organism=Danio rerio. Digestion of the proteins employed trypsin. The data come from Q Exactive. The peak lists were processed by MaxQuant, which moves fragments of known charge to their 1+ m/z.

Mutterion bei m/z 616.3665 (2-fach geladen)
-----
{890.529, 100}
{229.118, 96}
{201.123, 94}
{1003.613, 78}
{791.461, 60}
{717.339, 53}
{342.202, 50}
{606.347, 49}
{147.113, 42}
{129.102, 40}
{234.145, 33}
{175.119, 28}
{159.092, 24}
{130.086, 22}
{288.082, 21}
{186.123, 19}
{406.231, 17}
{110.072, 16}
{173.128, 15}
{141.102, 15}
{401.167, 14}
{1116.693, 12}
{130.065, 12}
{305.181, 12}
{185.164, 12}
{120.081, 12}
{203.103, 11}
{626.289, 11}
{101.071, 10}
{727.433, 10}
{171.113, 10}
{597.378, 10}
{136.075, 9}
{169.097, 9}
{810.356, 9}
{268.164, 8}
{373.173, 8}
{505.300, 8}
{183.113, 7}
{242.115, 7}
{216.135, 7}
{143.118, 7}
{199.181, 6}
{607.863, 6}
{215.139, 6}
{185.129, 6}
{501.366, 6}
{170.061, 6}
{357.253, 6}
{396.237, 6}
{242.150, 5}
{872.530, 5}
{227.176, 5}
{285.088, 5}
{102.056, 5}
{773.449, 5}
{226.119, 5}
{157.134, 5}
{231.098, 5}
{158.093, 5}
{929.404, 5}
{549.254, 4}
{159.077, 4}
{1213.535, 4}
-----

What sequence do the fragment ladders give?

In neutral form, the 2+ precursor at m/z 616.3665 has a mass of 1230.718 Da.

For the y series, read from the C-terminus and start from water plus a proton (19.018):
y1 147.113: +128.095 = K
y2 234.145: +87.032 = S
y3 305.181: +71.036 = A
y4 406.231: +101.050 = T
y5 505.300: +99.069 = V
y6 606.347: +101.047 = T
y7 791.461: +185.114 = K(+57.02)
y8 890.529: +99.068 = V
y9 1003.613: +113.084 = L/I
y10 1116.693: +113.080 = L/I
From the last y ion up to MH+: 115.03 = D

Start at 1.007 (a proton) and follow the b series from the N-terminus:
b2 229.118: +228.111 = perhaps D + L/I, or E + V, or M + P (order unknown)
b3 342.202: +113.084 = L/I
b? 727.433: +385.231 = a gap, not read here

Answer: the peptide is DLIVK(cam)TVTASK, with calculated mass 1230.718 Da. These steps cannot tell L from I.

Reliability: 0.90
Fragment assignments: 890.529 y8, 229.118 b2, 201.123 a2, 1003.613 y9, 791.461 y7, 342.202 b3, 606.347 y6, 147.113 y1, 129.102 y1-H2O, 234.145 y2, 130.086 y1-NH3, 406.231 y4, 1116.693 y10, 305.181 y3, 727.433 b6, 505.300 y5, 216.135 y2-H2O, 199.181 int LI-CO, 396.237 y7 2+, 227.176 int LI, 773.449 y7-H2O, 159.077 int AS